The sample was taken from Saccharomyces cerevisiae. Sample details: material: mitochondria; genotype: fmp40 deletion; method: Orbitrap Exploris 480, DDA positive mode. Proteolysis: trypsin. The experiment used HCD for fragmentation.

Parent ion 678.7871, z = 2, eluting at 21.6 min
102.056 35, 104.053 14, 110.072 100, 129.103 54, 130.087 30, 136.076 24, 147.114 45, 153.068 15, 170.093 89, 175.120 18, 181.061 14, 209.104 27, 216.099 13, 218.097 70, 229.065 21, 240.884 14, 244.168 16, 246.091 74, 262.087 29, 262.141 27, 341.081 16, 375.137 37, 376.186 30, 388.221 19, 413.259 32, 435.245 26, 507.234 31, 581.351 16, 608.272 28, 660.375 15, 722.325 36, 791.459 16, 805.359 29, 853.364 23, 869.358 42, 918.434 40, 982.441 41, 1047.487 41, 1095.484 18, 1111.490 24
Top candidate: NMEIM(+15.99)NTMNDK - 0.99
Modified residues: oxidation on M5
Chemical formula: C52H89N15O21S3
Calculated mass: 1355.5520 Da
Precursor error: +5.7 ppm
Matched intensity: 58%
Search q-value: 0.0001
Taxon: Saccharomyces cerevisiae
Order not shown by the fragments: N1-M2
Matched peaks: 246.091 is b2, 218.097 is a2, 129.103 is y1-H2O, 147.114 is y1, 869.358 is y7, 1047.487 is y9-CH4SO, 982.441 is y8, 375.137 is b3, 722.325 is y6, 102.056 is imm(E), 507.234 is y4, 130.087 is y1-NH3, 376.186 is y3, 262.087 is internal M(+15.99)N, 805.359 is y7-CH4SO, 608.272 is y5, 262.141 is y2, 1111.490 is y9, 229.065 is b2-NH3, 104.053 is imm(M), 216.099 is internal NT